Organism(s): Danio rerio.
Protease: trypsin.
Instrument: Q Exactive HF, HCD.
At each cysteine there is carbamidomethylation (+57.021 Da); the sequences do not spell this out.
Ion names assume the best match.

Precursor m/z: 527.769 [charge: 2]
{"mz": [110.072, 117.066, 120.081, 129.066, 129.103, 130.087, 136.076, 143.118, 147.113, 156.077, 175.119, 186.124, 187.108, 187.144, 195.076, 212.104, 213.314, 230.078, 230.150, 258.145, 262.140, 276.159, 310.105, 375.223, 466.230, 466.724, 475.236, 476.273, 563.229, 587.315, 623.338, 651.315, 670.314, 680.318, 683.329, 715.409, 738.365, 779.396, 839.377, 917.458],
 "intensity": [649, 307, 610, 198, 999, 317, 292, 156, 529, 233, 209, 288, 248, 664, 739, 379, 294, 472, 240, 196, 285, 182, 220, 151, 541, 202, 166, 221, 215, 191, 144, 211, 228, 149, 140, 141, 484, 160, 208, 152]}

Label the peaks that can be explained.
110.07 [Imm-H], 129.10 [y1-H2O], 130.09 [y1-NH3], 147.11 [y1], 258.15 [y2-H2O], 276.16 [y2], 375.22 [y3], 680.32 [b5], 779.40 [b6], 917.46 [y7]

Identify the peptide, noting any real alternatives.
HWNELVEK 0.99

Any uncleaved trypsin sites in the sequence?
None were missed.